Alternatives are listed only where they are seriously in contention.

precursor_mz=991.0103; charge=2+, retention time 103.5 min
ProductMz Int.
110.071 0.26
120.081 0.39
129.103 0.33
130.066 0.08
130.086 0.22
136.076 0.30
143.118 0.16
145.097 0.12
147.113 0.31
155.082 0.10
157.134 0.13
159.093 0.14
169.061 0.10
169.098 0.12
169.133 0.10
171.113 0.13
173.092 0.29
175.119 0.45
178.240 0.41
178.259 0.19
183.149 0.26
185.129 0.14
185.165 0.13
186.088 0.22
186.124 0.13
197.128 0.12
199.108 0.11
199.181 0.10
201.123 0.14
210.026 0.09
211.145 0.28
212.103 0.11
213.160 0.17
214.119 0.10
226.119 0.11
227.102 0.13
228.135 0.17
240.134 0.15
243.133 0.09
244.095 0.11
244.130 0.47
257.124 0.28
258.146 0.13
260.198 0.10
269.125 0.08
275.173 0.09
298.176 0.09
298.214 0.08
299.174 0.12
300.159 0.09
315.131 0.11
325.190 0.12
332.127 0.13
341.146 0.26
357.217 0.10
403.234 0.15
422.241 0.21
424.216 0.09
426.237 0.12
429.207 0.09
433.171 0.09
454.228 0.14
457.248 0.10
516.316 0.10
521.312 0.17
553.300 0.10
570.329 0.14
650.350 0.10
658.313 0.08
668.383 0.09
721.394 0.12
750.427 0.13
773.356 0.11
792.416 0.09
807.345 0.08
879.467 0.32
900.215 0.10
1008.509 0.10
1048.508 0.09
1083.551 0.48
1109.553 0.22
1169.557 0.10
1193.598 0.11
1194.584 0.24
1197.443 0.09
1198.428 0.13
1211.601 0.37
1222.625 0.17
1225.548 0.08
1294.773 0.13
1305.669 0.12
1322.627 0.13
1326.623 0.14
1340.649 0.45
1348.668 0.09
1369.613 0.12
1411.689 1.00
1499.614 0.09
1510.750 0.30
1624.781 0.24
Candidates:
1) TAALNVAEQGFEAYIVER | 0.99
Modifications: none
Molecular formula: C88H137N23O29
Calculated mass: 1979.9953 Da
Mass error: +5.4 ppm
Intensity explained: 42%
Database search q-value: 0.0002
Measured neutral mass: 1980.006 Da
Peak annotations:
ion	m/z
y1	175.119
y3	403.234
y4	516.316
y6	750.427
y7	879.467
y9	1083.551
y10	1211.601
y11	1340.649
y12	1411.689
y13	1510.750
y14	1624.781
b2	173.092
b3	244.130
b4	357.217
b6	570.329
y8-H2O	1008.509
y10-H2O	1193.598
y10-NH3	1194.584
y11-H2O	1322.627
b2-H2O	155.082
b3-H2O	226.119
b5-NH3	454.228
b6-NH3	553.300
a2	145.097
int. ALN	299.174
int. VAE	300.159
int. EQG	315.131
imm F	120.081
imm Y	136.076

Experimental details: Organism: Moorella thermoacetica ATCC 39073. Proteomics of the Moorella thermoacetica-CdS photosynthetic biohybrid system, aiming to clarify electron transport, CO2 fixation and energy production. Enzymatic digestion was performed using trypsin. The peptide ions were fragmented by HCD; the mass spectrometer was Orbitrap Fusion Lumos.